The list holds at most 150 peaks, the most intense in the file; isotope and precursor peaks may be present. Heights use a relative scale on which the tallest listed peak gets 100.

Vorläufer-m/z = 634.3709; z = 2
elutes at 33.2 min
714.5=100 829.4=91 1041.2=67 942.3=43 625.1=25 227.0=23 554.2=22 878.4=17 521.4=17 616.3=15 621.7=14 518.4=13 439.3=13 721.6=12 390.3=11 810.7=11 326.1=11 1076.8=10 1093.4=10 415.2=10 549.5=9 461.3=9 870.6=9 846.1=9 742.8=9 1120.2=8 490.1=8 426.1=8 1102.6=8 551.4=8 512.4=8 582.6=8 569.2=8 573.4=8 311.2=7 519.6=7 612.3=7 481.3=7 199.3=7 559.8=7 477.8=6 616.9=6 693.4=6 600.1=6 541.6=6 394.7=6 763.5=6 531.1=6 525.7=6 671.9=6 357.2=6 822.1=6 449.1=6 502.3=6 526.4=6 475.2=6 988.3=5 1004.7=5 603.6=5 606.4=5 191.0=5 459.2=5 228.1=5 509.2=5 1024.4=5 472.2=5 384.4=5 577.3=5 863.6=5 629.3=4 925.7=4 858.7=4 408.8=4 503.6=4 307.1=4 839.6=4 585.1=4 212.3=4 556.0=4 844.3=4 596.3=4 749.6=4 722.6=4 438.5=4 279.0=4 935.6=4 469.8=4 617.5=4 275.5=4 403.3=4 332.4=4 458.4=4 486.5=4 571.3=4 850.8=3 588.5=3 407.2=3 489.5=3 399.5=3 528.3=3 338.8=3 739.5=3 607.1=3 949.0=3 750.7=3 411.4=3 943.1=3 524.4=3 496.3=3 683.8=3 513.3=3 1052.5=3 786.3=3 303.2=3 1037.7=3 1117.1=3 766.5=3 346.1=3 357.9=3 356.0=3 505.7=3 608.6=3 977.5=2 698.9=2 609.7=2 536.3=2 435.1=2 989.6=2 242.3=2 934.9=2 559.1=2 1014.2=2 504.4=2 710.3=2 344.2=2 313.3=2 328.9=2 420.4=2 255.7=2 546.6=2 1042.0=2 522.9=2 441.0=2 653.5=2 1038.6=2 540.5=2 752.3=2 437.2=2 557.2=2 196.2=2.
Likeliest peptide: IIVLDPVGAGASR
Estimated confidence: 99%
Monoisotopic mass: 1266.7296 Da | Mass error: -1.8 ppm | Intensity explained: 45% | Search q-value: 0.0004 | From protein: Hydroxyethylthiazole kinase (thiM, A0A136WI48) | Location: 86-98 | Neutral mass: 1266.727 Da
Peak labels: [(714.5, "y(8)"), (829.4, "y(9)"), (1041.2, "y(11)"), (942.3, "y(10)"), (625.1, "p-H2O++"), (227.0, "b(2)"), (554.2, "b(5)"), (878.4, "b(9)"), (521.4, "y(11)++"), (518.4, "y(6)"), (439.3, "b(4)"), (390.3, "y(4)"), (326.1, "b(3)"), (1093.4, "b(12)"), (415.2, "y(9)++"), (461.3, "y(5)"), (935.6, "b(10)"), (943.1, "y(10) M+1"), (536.3, "b(5)-H2O"), (1042.0, "y(11) M+1")]

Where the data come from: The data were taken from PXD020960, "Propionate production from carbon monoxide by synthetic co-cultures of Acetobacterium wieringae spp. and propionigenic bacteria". The study's record names Acetobacterium wieringae and Anaerotignum neopropionicum DSM 3847. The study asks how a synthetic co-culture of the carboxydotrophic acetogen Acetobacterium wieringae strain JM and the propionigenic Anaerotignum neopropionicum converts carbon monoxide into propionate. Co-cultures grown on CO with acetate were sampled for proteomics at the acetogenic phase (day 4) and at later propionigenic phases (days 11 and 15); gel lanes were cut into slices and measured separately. Conditions of this sample: strain: Acetobacterium wieringae strain JM + Anaerotignum neopropionicum DSM 3847; material: cell pellet; treatment: carbon monoxide with 20 mM acetate; medium: basal medium with 1 mM formate, 0.1 g/L yeast extract, 20 mM acetate, CO/N2/CO2 (50:30:20) headspace; time: day 15; extract: SDS lysate, in-gel trypsin digest; fraction: gel slice 3. The protease here was trypsin. Spectra from LTQ Orbitrap, fragmentation method CID. Fragment tolerance: 0.5 m/z.